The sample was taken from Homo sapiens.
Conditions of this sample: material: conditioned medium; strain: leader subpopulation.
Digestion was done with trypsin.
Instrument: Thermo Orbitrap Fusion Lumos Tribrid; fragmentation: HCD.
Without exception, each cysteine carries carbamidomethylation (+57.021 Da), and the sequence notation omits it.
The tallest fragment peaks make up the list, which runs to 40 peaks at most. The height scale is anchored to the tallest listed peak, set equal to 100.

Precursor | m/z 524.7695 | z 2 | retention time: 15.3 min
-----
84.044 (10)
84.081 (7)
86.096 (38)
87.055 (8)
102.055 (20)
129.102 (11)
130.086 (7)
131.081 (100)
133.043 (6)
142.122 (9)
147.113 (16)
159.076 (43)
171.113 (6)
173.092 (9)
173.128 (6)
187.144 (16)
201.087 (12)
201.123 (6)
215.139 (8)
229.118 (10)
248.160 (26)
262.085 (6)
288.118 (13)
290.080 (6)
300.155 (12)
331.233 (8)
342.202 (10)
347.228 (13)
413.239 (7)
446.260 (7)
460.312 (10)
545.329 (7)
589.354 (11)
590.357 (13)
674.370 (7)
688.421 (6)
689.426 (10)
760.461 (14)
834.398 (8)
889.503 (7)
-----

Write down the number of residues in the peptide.
The peptide is 9 residues long.

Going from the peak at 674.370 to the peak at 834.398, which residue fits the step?
Delta = 160.028; match: cysteine (C) with carbamidomethylation (residue mass 160.031).

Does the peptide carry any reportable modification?
No, there is none to report.

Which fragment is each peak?
y(1) = 147.11, y(3) = 331.23, y(4) = 446.26, y(5) = 545.33, y(6) = 674.37, y(7) = 834.40, b(2) = 215.14, y(1)-H2O = 129.10, y(1)-NH3 = 130.09, a(2) = 187.14, int. DAL = 300.16, imm. E-H2O = 84.04, imm. K-NH3 = 84.08, imm. L/I = 86.10, imm. E = 102.06, imm. C(cam) = 133.04

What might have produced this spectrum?
LTCEVDALK
Est. probability: 99%
Alternative assignments: n/a

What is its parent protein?
Vimentin (VIM, P08670), residues 326 to 334.

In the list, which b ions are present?
b2.